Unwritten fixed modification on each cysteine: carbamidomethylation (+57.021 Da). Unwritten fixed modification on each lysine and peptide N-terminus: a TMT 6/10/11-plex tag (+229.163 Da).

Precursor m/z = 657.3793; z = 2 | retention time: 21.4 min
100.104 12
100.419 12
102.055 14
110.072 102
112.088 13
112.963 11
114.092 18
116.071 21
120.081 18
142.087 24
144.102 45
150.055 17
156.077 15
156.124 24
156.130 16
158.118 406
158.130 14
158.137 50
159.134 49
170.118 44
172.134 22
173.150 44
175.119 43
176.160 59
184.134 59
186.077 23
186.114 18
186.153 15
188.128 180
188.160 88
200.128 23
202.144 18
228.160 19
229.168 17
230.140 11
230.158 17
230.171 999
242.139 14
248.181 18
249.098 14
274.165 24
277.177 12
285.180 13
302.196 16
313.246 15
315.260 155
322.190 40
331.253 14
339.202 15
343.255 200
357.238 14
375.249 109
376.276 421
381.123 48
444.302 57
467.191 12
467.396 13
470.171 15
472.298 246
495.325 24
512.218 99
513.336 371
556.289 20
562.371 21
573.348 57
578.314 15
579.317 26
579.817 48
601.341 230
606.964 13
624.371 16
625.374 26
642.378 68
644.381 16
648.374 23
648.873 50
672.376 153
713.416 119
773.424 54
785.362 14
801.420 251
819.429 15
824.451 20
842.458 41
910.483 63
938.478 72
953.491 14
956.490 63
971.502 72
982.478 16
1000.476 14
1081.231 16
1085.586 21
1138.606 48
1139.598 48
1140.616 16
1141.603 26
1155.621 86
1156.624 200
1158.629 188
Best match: LEEAEHK
Probability correct: 0.99
PTMs: only the fixed ones
Elemental formula: C52[13C]8H98N12[15N]2O18
Cleavages seen: 6 of 6
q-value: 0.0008
Protein: Homeobox protein cut-like 1 (Cux1, P53564)
Protein positions: 190-196
Species: Mus musculus
Neutral mass: 1312.744 Da
Peak labels:
imm. E 102.055
imm. H 110.072
tag ion 230.171
a1 315.260
b1 343.255
y1 376.276
a2 444.302
int EAEH 467.191
b2 472.298
y2-H2O 495.325
y2 513.336
a3 573.348
b3 601.341
y3-H2O 624.371
y3 642.378
a4 644.381
precursor-H2O++ 648.374
b4 672.376
y4 713.416
a5 773.424
b5 801.420
y5-H2O 824.451
y5 842.458
a6 910.483
b6 938.478
y6-H2O 953.491
y6 971.502

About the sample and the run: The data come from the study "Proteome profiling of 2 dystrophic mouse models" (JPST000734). Sampled organism(s): Mus musculus. Conditions of this sample: strain: C57BL/6 background; material: tibialis anterior muscle; health: mixed: healthy and Duchenne muscular dystrophy models; time: 80 weeks of age; multiplexed genotypes: wild type, mdx, mdx52 (3 mice each); fraction: IEF fraction 66. Protein digestion was performed with trypsin. The measurements used Q Exactive as the mass spectrometer and HCD for fragmentation.